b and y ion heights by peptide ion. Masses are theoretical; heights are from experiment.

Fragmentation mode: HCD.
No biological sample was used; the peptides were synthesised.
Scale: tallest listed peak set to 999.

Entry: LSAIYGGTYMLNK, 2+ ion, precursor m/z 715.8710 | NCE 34
147.113 170 y1
201.123 244 b2
261.156 294 y2
272.160 515 b3
374.240 221 y3
385.245 107 b4
505.280 214 y4
668.344 103 y5
769.391 73 y6
826.413 188 y7
883.434 681 y8
1046.498 999 y9
1159.582 162 y10
1230.619 83 y11
1317.651 95 y12

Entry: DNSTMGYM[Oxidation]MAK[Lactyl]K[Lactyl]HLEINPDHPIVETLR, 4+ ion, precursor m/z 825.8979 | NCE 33
175.119 132 y1
230.077 460 b2
288.203 32 y2
317.109 64 b3
389.251 69 y3
414.253 93 y7++
418.157 29 b4
482.782 226 y8++
518.293 62 y4
588.822 202 y10++
617.362 119 y5
645.844 77 y11++
661.693 51 y16+++
702.386 38 y12++
728.399 42 y17+++
730.446 106 y6
752.078 67 y18+++
766.907 40 y13++
795.758 104 y19+++
823.449 166 y14++
827.499 999 y7
844.770 112 y20+++
891.979 259 y15++
899.124 59 y21+++
918.131 181 y22+++
961.812 100 y23+++
964.557 279 y8
992.037 185 y16++
1079.584 49 y9
1092.095 115 y17++
1127.613 150 y18++
1176.637 270 y10
1193.133 145 y19++
1290.680 150 y11
1403.764 79 y12
1532.807 57 y13

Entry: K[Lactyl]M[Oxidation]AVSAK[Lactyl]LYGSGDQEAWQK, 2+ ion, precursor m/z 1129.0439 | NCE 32
147.113 244 y1
275.171 219 y2
348.159 902 b2
419.196 999 b3
461.251 276 y3
518.264 977 b4
532.288 226 y4
605.296 101 b5
605.313 41 b10++
661.330 194 y5
676.333 22 b6
677.340 88 b12++
789.389 276 y6
863.404 41 b15++
876.450 468 b7
961.437 212 y8
989.534 20 b8
1048.469 451 y9
1105.491 560 y10
1268.554 718 y11
1296.650 59 b11
1381.638 351 y12
1468.699 13 b13
1581.754 396 y13
1596.757 46 b14
1652.792 158 y14
1725.800 33 b15
1739.823 314 y15
1909.929 25 y17
1982.916 35 b17

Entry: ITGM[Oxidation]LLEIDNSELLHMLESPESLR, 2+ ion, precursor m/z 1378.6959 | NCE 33
175.119 232 y1
215.139 81 b2
272.160 113 b3
288.203 82 y2
375.235 212 y3
419.196 494 b4
504.278 259 y4
532.280 334 b5
601.330 465 y5
645.364 89 b6
688.362 826 y6
774.407 159 b7
817.405 380 y7
877.941 56 y15++
887.491 34 b8
930.489 623 y8
935.454 24 y16++
991.996 61 y17++
1002.518 32 b9
1056.518 55 y18++
1061.530 737 y9
1113.060 64 y19++
1116.561 20 b10
1169.602 44 y20++
1198.589 999 y10
1203.593 16 b11
1271.630 37 y22++
1311.673 464 y11
1332.635 17 b12
1424.757 242 y12
1445.719 28 b13
1553.799 149 y13
1640.831 178 y14
1695.862 41 b15
1754.874 268 y15
1826.903 18 b16
1869.901 306 y16
1982.985 159 y17

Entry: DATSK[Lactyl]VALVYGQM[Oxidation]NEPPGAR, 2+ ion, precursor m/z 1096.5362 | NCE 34
175.119 176 y1
187.071 61 b2
288.119 87 b3
400.230 82 y4
497.283 999 y5
575.267 92 b5
626.326 32 y6
674.336 93 b6
745.373 127 b7
858.457 56 b8
887.404 55 y8
957.525 35 b9
1009.480 127 b19++
1072.484 223 y10
1235.547 344 y11
1334.616 174 y12
1447.700 77 y13
1518.737 139 y14
1617.805 33 y15

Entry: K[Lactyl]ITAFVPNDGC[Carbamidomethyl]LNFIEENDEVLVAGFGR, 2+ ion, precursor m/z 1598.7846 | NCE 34
175.119 124 y1
232.140 180 y2
314.207 515 b2
379.209 114 y3
415.255 577 b3
436.230 568 y4
486.292 454 b4
507.267 999 y5
606.336 333 y6
633.361 318 b5
719.420 482 y7
732.429 124 b6
818.488 270 y8
947.531 438 y9
1062.558 106 y10
1176.601 236 y11
1305.643 224 y12
1434.686 315 y13
1547.770 196 y14
1694.838 98 y15
1808.881 157 y16

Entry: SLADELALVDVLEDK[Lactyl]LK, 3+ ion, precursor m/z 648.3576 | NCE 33
147.113 110 y1
201.123 340 b2
260.197 131 y2
272.160 73 b3
352.695 2 y5++
387.187 73 b4
409.237 58 y6++
458.771 7 y7++
460.313 265 y3
516.230 101 b5
565.819 3 y9++
575.340 462 y4
629.314 162 b6
700.351 383 b7
704.383 957 y5
813.435 198 b8
817.467 999 y6
912.504 67 b9
916.535 286 y7
1027.531 69 b10
1031.562 724 y8
1126.599 8 b11
1130.630 231 y9
1243.714 93 y10
1314.751 55 y11
1427.836 5 y12

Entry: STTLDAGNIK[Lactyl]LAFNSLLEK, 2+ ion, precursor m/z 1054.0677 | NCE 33
147.113 317 y1
189.087 198 b2
276.155 421 y2
290.135 231 b3
389.239 634 y3
403.219 85 b4
502.324 358 y4
518.246 185 b5
537.277 26 b10++
589.283 55 b6
589.356 514 y5
629.338 163 b12++
646.304 56 b7
703.398 675 y6
760.347 102 b8
850.467 740 y7
873.431 143 b9
921.504 999 y8
1034.588 910 y9
1073.547 29 b10
1234.704 973 y10
1347.788 262 y11
1461.831 122 y12
1518.853 313 y13
1589.890 140 y14
1704.917 127 y15

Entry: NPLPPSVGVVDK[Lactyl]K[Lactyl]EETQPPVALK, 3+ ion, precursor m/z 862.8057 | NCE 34
147.113 184 y1
212.103 148 b2
260.197 102 y2
325.187 186 b3
331.234 168 y3
422.240 46 b4
519.293 14 b5
527.355 127 y5
606.325 16 b6
624.408 999 y6
705.393 69 b7
752.466 27 y7
762.414 43 b8
853.514 105 y8
861.483 59 b9
863.467 115 y14++
960.551 58 b10
982.557 75 y9
1075.578 52 b11
1111.599 146 y10
1275.694 93 b12
1311.715 59 y11